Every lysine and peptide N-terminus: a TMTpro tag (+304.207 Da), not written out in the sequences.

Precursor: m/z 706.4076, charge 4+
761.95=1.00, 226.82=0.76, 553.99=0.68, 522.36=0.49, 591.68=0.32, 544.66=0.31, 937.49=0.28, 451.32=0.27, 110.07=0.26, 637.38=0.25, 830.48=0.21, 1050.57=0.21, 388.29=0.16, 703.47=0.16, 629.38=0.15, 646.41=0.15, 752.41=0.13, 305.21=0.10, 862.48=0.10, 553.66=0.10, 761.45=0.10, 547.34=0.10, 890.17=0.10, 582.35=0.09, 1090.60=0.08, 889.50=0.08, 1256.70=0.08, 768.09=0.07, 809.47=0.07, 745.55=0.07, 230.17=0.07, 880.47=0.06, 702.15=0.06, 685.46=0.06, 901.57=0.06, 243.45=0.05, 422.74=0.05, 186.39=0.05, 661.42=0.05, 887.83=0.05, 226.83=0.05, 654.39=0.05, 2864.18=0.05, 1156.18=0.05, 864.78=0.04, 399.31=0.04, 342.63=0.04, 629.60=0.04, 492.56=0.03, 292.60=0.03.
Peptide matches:
- EIVSELDKHIIGQDN[Deamidated]AK, 99%
Theoretical neutral mass: 2821.6007 Da | Matched intensity: 63% | Bonds covered: 13 of 16 | Neutral mass: 2821.601 Da
Matched peaks: 110.07 H immonium, 305.21 tag ion, 451.32 y1, 522.36 y2, 547.34 b2, 553.99 b9³⁺, 591.68 b10³⁺, 629.38 b11³⁺, 637.38 y3, 646.41 b3, 654.39 y12³⁺, 661.42 int. LDK, 702.15 precursor-NH3⁴⁺, 752.41 y4, 761.95 b8²⁺, 830.48 b9²⁺, 862.48 b5, 880.47 y5, 937.49 y6, 1050.57 y7, 1090.60 b7

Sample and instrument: Protease for the digest: trypsin. The spectra were recorded on Orbitrap Fusion Lumos.